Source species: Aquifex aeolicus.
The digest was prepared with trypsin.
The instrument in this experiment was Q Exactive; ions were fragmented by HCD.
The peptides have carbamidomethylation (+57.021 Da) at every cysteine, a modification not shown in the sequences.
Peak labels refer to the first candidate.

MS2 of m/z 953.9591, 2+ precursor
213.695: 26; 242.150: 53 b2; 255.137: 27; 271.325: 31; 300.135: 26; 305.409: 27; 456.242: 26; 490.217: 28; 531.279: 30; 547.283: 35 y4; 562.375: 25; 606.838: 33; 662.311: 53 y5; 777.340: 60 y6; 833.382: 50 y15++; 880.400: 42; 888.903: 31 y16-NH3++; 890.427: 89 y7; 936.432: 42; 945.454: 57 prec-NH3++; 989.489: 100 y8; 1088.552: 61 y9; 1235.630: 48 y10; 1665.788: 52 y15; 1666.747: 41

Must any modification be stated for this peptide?
None.

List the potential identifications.
LQGSGNDFVVIDDRDEK (secure, 99%)

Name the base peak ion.
The annotation at m/z 989.489 is y8, which stands for the last 8 residues (VIDDRDEK), charge 1+.